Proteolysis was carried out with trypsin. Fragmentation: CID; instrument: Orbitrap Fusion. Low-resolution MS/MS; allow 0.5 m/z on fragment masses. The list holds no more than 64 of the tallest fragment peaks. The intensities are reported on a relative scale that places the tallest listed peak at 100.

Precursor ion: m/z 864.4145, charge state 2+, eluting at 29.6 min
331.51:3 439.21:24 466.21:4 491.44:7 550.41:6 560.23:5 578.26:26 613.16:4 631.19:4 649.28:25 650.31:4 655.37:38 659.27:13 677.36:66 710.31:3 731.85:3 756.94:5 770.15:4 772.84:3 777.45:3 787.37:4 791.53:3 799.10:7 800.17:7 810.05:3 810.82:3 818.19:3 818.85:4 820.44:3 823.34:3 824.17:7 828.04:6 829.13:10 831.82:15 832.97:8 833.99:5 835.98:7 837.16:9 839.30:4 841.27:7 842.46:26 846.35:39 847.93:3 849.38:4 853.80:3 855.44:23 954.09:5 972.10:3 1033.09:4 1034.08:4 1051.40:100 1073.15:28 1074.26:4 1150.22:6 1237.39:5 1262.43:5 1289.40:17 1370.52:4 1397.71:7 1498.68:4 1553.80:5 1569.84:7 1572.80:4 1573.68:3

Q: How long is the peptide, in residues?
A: 13 residues.

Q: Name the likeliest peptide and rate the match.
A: [TMT6plex]-TC[Carbamidomethyl]SVPPSDTDTYR
Confidence: 0.90

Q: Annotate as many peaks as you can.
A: 439.21 y3+, 655.37 y5+, 1051.40 y9+, 1397.71 y12+, 578.26 b3+, 677.36 b4+, 1289.40 b10+, 1553.80 b12+, 839.30 y7-H2O+, 560.23 b3-H2O+, 659.27 b4-H2O+, 550.41 a3+, 649.28 a4+, 855.44 parent-H2O++

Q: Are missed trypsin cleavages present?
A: None were missed.

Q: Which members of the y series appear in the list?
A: y3, y5, y9 and y12.